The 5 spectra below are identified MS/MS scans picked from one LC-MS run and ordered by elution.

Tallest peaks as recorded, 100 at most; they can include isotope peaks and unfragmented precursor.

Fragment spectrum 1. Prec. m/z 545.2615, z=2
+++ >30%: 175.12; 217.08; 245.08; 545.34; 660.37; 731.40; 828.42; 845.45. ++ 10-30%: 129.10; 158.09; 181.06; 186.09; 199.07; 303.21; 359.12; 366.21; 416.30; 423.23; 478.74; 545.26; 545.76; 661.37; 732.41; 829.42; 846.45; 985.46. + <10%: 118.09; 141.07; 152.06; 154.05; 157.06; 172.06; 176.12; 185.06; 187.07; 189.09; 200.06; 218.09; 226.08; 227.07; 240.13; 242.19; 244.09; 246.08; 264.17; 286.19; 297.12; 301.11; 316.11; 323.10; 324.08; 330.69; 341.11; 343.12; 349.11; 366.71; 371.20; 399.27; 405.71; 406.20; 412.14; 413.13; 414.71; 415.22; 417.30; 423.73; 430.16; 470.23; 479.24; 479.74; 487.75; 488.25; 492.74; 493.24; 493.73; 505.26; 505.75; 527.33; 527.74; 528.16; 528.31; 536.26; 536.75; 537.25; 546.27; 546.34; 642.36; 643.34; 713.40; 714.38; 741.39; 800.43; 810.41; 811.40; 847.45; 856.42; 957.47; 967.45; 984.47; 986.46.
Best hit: DENADEIKR
Probability: 0.99
Monoisotopic mass: 1088.5098 Da
Error: -1.3 ppm
Intensity explained: 77%
Protein match: Non-muscle myosin II heavy chain (Q8SWQ7)
Residues: 1585-1593
Observed mass: 1088.508 Da
Fragment ions: 217.08: a2 | 845.45: y7 | 660.37: y5 | 731.40: y6 | 245.08: b2 | 175.12: y1 | 828.42: y7-17 | 846.45: y7 13C | 545.26: parent^2 | 423.23: y7^2 | 359.12: b3 | 732.41: y6 13C | 416.30: y3 | 661.37: y5 13C | 303.21: y2 | 158.09: y1-17 | 545.76: parent^2 13C | 478.74: y8-18^2 | 829.42: y7-17 13C | 366.21: y6^2 | 186.09: NA internal | 430.16: b4 | 414.71: y7-17^2 | 423.73: y7^2 13C | 479.24: y8-17^2 | 218.09: a2 13C | 536.75: parent-17^2 | 487.75: y8^2 | 527.33: y4-18 | 642.36: y5-18 | 341.11: b3-18 | 286.19: y2-17 | 330.69: y5^2 | 226.08: EN-18 internal | 246.08: b2 13C | 643.34: y5-17 | 244.09: EN internal | 417.30: y3 13C | 713.40: y6-18 | 536.26: parent-18^2 | 714.38: y6-17 | 227.07: b2-18 | 366.71: y6^2 13C | 412.14: b4-18 | 537.25: parent-17^2 13C | 488.25: y8^2 13C | 264.17: y4-18^2 | 415.22: y7-17^2 13C | 316.11: ADE internal | 301.11: NAD internal | 528.31: y4-17 | 187.07: AD internal | 546.27: parent^2 13C2 | 479.74: y8-17^2 13C | 847.45: y7 13C2 | 399.27: y3-17 | 528.16: b5-17 | 957.47: y8-17 | 413.13: b4-17 | 176.12: y1 13C | 242.19: IK internal

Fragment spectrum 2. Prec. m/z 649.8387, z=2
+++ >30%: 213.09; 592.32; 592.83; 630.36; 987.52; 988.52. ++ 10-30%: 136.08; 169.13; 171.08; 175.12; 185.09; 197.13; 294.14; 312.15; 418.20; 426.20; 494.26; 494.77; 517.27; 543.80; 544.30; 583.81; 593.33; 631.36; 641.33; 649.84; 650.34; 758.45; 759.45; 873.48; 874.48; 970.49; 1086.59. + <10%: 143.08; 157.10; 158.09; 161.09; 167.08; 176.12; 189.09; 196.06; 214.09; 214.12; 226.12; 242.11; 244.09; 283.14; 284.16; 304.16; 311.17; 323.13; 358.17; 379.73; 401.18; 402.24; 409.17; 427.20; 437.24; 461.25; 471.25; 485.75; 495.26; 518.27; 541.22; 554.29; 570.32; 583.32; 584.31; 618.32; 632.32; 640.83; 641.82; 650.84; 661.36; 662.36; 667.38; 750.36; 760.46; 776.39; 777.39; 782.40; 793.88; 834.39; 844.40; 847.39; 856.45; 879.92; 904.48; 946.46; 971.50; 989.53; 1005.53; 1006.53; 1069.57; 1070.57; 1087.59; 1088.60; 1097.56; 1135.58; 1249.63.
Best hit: DPVNDKLVNER
Probability: 0.99
Monoisotopic mass: 1297.6626 Da
Error: +0.2 ppm
Intensity explained: 87%
Protein match: Sodium/potassium-transporting ATPase subunit alpha (A4LAB2)
Residues: 843-853
Observed mass: 1297.663 Da
Fragment ions: 592.32: y10^2 | 987.52: y8 | 592.83: y10^2 13C | 988.52: y8 13C | 630.36: y5 | 213.09: b2 | 758.45: y6 | 185.09: a2 | 175.12: y1 | 649.84: parent^2 | 650.34: parent^2 13C | 169.13: PV-28 internal | 873.48: y7 | 517.27: y4 | 593.33: y10^2 13C2 | 494.26: y8^2 | 970.49: y8-17 | 1086.59: y9 | 418.20: y3 | 874.48: y7 13C | 312.15: b3 | 759.45: y6 13C | 543.80: y9^2 | 197.13: PV internal | 631.36: y5 13C | 294.14: b3-18 | 426.20: b4 | 641.33: parent-17^2 | 544.30: y9^2 13C | 494.77: y8^2 13C | 583.81: y10-17^2 | 989.53: y8 13C2 | 971.50: y8-17 13C | 1087.59: y9 13C | 650.84: parent^2 13C2 | 640.83: parent-18^2 | 584.31: y10-17^2 13C | 518.27: y4 13C | 311.17: PVN internal | 541.22: b5 | 583.32: y10-18^2 | 1069.57: y9-17 | 304.16: y2 | 437.24: y7^2 | 554.29: PVNDK internal | 485.75: y8-17^2 | 495.26: y8^2 13C2 | 358.17: NDK internal | 782.40: b7 | 1088.60: y9 13C2 | 471.25: NDKL internal | 158.09: y1-17 | 244.09: NE internal | 856.45: y7-17 | 409.17: b4-17 | 427.20: b4 13C | 667.38: PVNDKL internal | 379.73: y6^2 | 284.16: a3 | 401.18: y3-17 | 1070.57: y9-17 13C | 214.12: VN internal | 214.09: b2 13C | 760.46: y6 13C2 | 176.12: y1 13C

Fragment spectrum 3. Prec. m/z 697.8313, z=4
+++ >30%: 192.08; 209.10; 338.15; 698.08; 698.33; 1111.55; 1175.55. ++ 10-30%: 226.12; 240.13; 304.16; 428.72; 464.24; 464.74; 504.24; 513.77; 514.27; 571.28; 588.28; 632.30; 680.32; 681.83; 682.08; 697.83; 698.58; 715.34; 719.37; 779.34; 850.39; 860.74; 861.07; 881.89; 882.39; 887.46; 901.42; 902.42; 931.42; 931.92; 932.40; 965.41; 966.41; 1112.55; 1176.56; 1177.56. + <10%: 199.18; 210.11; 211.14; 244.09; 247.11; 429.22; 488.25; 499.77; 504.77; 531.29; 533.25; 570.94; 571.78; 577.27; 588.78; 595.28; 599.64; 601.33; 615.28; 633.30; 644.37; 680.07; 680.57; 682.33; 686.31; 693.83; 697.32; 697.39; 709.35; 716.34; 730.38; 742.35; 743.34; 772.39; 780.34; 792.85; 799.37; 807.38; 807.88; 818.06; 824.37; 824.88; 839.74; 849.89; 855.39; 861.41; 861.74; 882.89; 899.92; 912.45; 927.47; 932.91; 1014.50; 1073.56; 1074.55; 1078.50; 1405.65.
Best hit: AHEKEFGKVDDDNKPIWM[Oxidation]QAEER
Probability: 0.99
Monoisotopic mass: 2787.2922 Da
Error: +1.4 ppm
Intensity explained: 78%
Protein match: Kinesin light chain (P46825)
Residues: 418-440
Observed mass: 2787.296 Da
Fragment ions: 209.10: b2 | 698.08: parent^4 13C | 1175.55: y9 | 698.33: parent^4 13C2 | 1111.55: y9-64 | 338.15: b3 | 901.42: y7-64 | 1176.56: y9 13C | 965.41: y7 | 632.30: y5 | 304.16: y2 | 464.24: b8^2 | 698.58: parent^4 13C3 | 1112.55: y9-64 13C | 697.83: parent^4 | 513.77: b9^2 | 504.24: y4 | 588.28: y9^2 | 715.34: y6-64 | 681.83: parent-64^4 | 881.89: y14^2 | 779.34: y6 | 680.32: y22^4 13C | 882.39: y14^2 13C | 682.08: parent-64^4 13C | 966.41: y7 13C | 931.42: y15^2 | 902.42: y7-64 13C | 861.07: y21^3 13C | 464.74: b8^2 13C | 571.28: b10^2 | 931.92: y15^2 13C | 514.27: b9^2 13C | 1177.56: y9 13C2 | 860.74: y21^3 | 824.37: y13^2 | 807.38: b14^2 | 680.07: y22^4 | 799.37: b7 | 1078.50: y8 | 742.35: b6 | 588.78: y9^2 13C | 633.30: y5 13C | 211.14: PI internal | 680.57: y22^4 13C2 | 861.74: y21^3 13C3 | 780.34: y6 13C | 849.89: y14-64^2 | 1014.50: y8-64 | 686.31: b12^2 | 861.41: y21^3 13C2 | 716.34: y6-64 13C | 682.33: parent-64^4 13C2 | 912.45: b16^2 | 807.88: b14^2 13C | 504.77: b9-18^2 | 824.88: y13^2 13C | 210.11: b2 13C | 577.27: b5-18 | 927.47: b8 | 571.78: b10^2 13C | 709.35: y11^2 | 570.94: b15^3 | 882.89: y14^2 13C2 | 595.28: b5 | 615.28: y5-17

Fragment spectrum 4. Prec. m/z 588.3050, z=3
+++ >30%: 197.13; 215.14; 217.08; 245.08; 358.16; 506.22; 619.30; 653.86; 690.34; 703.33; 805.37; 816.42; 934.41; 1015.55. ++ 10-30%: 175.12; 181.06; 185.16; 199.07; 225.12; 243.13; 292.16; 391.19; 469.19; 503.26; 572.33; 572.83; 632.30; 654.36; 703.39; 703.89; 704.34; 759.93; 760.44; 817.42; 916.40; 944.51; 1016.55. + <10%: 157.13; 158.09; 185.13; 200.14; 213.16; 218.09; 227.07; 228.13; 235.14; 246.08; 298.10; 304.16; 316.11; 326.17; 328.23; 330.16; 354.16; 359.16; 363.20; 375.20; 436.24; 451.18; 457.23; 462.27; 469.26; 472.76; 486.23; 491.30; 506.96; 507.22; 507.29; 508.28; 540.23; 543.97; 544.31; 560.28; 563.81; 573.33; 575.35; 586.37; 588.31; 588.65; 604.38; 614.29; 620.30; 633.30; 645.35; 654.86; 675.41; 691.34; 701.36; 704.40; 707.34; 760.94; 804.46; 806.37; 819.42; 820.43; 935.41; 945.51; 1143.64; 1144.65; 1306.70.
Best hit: EDLVYQAKLAEQAER
Probability: 0.99
Monoisotopic mass: 1761.8897 Da
Error: +2.0 ppm
Intensity explained: 37%
Protein match: 14-3-3 protein epsilon (YWHAE, P62258)
Residues: 5-19
Observed mass: 1761.893 Da
Fragment ions: 245.08: b2 | 217.08: a2 | 703.33: y6 | 816.42: y7 | 1015.55: y9 | 358.16: b3 | 175.12: y1 | 944.51: y8 | 632.30: y5 | 503.26: y4 | 1016.55: y9 13C | 817.42: y7 13C | 704.34: y6 13C | 508.28: y9^2 | 375.20: y3 | 945.51: y8 13C | 246.08: b2 13C | 472.76: y8^2 | 227.07: b2-18 | 304.16: y2 | 457.23: b4 | 633.30: y5 13C | 330.16: a3 | 359.16: b3 13C | 218.09: a2 13C | 614.29: y5-18 | 158.09: y1-17 | 486.23: y4-17

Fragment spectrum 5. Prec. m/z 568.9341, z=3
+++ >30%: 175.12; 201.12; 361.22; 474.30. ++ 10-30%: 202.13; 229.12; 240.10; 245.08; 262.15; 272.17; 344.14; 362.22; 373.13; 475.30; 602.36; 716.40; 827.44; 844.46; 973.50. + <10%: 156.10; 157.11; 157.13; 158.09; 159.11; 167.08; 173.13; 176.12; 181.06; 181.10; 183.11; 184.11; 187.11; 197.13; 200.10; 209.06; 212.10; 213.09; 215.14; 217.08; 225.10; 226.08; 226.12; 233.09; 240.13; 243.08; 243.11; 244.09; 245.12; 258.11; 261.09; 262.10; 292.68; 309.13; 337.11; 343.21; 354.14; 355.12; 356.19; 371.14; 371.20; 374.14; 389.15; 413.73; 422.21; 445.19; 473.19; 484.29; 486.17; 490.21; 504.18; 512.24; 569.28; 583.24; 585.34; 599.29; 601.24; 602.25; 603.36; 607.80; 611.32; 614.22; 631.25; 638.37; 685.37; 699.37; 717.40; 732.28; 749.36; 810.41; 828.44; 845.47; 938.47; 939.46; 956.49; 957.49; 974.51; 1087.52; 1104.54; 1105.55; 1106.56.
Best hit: DLDEQMEQNQIVSR
Probability: 0.99
Monoisotopic mass: 1703.7785 Da
Error: +1.2 ppm
Intensity explained: 82%
Protein match: Non-muscle myosin II heavy chain (Q8SWQ7)
Residues: 1907-1920
Observed mass: 1703.780 Da
Fragment ions: 201.12: a2 | 361.22: y3 | 474.30: y4 | 175.12: y1 | 262.15: y2 | 716.40: y6 | 229.12: b2 | 245.08: DE internal | 373.13: DEQ internal | 602.36: y5 | 844.46: y7 | 240.10: EQ-18 internal | 344.14: b3 | 475.30: y4 13C | 362.22: y3 13C | 973.50: y8 | 202.13: a2 13C | 827.44: y7-17 | 585.34: y5-17 | 717.40: y6 13C | 245.12: y2-17 | 258.11: EQ internal | 1104.54: y9 | 217.08: DE-28 internal | 473.19: b4 | 243.11: QN internal | 355.12: DEQ-18 internal | 699.37: y6-17 | 601.24: b5 | 845.47: y7 13C | 261.09: ME internal | 732.28: b6 | 956.49: y8-17 | 187.11: VS internal | 1105.55: y9 13C | 603.36: y5 13C | 389.15: EQM internal | 974.51: y8 13C | 1087.52: y9-17 | 371.14: EQM-18 internal | 413.73: y7-18^2 | 828.44: y7-17 13C | 158.09: y1-17 | 374.14: DEQ internal 13C | 957.49: y8-17 13C | 583.24: b5-18 | 356.19: NQI internal | 159.11: VS-28 internal | 243.08: ME-18 internal | 445.19: a4 | 233.09: ME-28 internal | 292.68: y5-18^2 | 343.21: y3-18 | 1106.56: y9 13C2 | 504.18: DEQM internal | 602.25: b5 13C | 607.80: y10-18^2 | 176.12: y1 13C | 157.11: y1-18

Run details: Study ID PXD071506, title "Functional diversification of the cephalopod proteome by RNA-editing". Species listed for the study: Homo sapiens and Doryteuthis pealeii. For digestion, trypsin was used. Mass spectrometer Orbitrap Exploris 480, fragmentation HCD.